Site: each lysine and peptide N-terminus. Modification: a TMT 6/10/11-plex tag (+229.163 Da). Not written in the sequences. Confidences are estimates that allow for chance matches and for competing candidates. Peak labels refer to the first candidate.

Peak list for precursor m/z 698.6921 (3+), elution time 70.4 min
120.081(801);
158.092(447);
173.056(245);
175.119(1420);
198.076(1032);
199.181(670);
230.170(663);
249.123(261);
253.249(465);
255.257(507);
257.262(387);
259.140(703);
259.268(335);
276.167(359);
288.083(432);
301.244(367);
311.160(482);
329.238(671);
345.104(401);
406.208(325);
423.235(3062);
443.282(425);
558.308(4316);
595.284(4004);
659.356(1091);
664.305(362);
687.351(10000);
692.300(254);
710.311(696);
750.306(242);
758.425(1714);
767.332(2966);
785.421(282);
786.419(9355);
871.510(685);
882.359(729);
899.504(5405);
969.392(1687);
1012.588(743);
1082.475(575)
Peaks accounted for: 175.119 = y1; 276.167 = y2; 423.235 = y3; 595.284 = y5; 710.311 = y6; 767.332 = y7; 882.359 = y8; 969.392 = y9; 1082.475 = y10; 329.238 = b1; 443.282 = b2; 558.308 = b3; 687.351 = b4; 786.419 = b5; 899.504 = b6; 1012.588 = b7; 158.092 = y1-NH3; 259.140 = y2-NH3; 406.208 = y3-NH3; 692.300 = y6-H2O; 750.306 = y7-NH3; 301.244 = a1; 659.356 = a4; 758.425 = a5; 871.510 = a6; 173.056 = DG internal; 249.123 = FT internal; 288.083 = DGN[Deamidated] internal; 345.104 = DGN[Deamidated]G internal; 120.081 = imm F; 230.170 = whole tag
Potential peptides:
1) VNDEVLLLSDGN[Deamidated]GDFTR: high, 99%
Modified residues: deamidation on N12; Monoisotopic mass: 2093.0480 Da; Error: +3.1 ppm; Backbone bonds with an ion: 15 of 16; Neutral mass: 2093.054 Da

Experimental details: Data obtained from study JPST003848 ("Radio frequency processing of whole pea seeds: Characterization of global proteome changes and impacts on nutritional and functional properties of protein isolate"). The sample originates from Lathyrus oleraceus subsp. oleraceus. Peptides were generated by digestion with trypsin. Instrument: Q Exactive.